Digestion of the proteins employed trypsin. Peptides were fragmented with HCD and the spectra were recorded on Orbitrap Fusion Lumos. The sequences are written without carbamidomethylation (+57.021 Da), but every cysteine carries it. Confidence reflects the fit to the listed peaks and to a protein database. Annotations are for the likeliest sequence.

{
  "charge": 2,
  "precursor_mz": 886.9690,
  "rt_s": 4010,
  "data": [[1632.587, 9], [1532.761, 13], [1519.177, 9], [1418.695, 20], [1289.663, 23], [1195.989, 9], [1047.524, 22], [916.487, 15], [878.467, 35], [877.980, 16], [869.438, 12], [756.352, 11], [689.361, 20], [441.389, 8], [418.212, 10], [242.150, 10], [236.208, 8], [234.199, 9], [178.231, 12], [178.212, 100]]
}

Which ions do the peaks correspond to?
{"y3 +QDR": 418.212, "y6 +SAI": 689.361, "y8 +NL": 916.487, "y9 +M": 1047.524, "y10 +K(gg)": 1289.663, "y11 +E": 1418.695, "b2 +QL": 242.150, "p-NH3(2+)": 878.467}

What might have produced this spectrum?
QLIEK(gg)MNLSAIQDR
P(correct): 0.99